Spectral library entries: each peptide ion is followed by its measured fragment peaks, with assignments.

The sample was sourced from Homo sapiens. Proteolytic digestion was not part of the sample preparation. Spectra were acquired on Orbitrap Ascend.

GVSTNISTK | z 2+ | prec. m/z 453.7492
110.071 2
115.087 2
116.071 2
120.081 3
129.102 54 a2
130.086 5 y1-NH3
136.076 4
143.082 4
147.113 5 y1
157.097 5 b2
159.077 2
159.113 3
171.077 3 internal ST-H2O
171.113 2
173.128 3 internal IS-CO
189.087 2 internal ST
201.123 2 internal IS
226.118 2 b3-H2O
244.129 3 b3
248.161 3 y2
263.105 2
317.686 3
335.192 11 y3
339.165 3
357.693 3
365.202 2
369.225 2
382.743 2
388.221 3
396.726 2
399.212 2
410.726 4
414.198 2
416.215 4 internal STNI
420.193 2
425.264 2
426.733 2
430.240 6
440.245 2
445.749 2
448.275 3 y4
493.243 2
511.251 4
531.290 4
535.249 3
538.318 3
562.319 9 y5
568.272 3
616.308 6
634.370 5
635.369 18
640.373 2
663.304 5
663.367 11 y6
695.390 3
697.351 5
711.377 2
714.377 5
716.397 2
719.340 2
732.391 10 y7-H2O
740.392 2
750.400 100 y7
888.475 5
Match confidence: very high, 99%

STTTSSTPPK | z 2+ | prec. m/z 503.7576
110.071 13
113.071 5
116.071 7
129.102 25 y1-H2O
131.082 9
143.082 14
145.097 6
147.113 12 y1
149.045 31
153.066 7
161.092 10 a2
171.077 4 b2-H2O
186.124 5
189.087 9 b2
221.085 10
228.098 6
244.166 9 y2
254.150 5
259.165 11
272.125 10 b3-H2O
275.207 5
281.051 100
299.062 28
311.146 12
326.967 6
341.018 10
341.219 39 y3
344.977 14
359.029 5
375.235 5
378.699 4
396.188 4
400.711 5 y8-H2O^2
414.198 4
415.037 22
418.219 15
463.260 5
468.745 9
472.265 16
489.260 5
556.348 4
574.357 78
616.333 23 y6
670.423 10
672.360 4
673.425 6
717.378 32 y7
734.425 41
760.458 17
771.435 8
782.406 24
818.425 75 y8
831.069 35
833.494 10
835.434 22
837.440 7
847.490 52
852.438 5
883.454 11
970.474 34
987.549 16
989.505 17
1005.560 96
1007.211 8
Match confidence: very high, 99%

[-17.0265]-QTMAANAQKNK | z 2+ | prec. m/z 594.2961
110.071 1
129.102 5 y1-H2O
130.086 1 y1-NH3
147.113 2 y1
149.045 2
221.086 6
222.085 3
261.156 4 y2
268.979 2
282.052 4
285.010 7
299.062 1
300.103 1
326.118 6 b3-H2O
344.128 8 b3
355.071 23
387.169 1 a4
389.251 2 y3
401.986 2
415.165 9 b4
486.205 3 b5
530.302 2
561.095 5
584.769 1
585.291 3 precursor-H2O^2
585.785 4 precursor-NH3^2
588.347 6 y5
618.333 2
649.315 1
671.283 3 b7
702.389 8 y6
711.134 45
756.405 3 y7-NH3
773.428 9 y7
827.443 3 y8-NH3
844.463 11 y8
975.507 4 y9
1041.493 2
1089.560 4
1159.065 2
1187.586 100 precursor
Match confidence: very high, 99%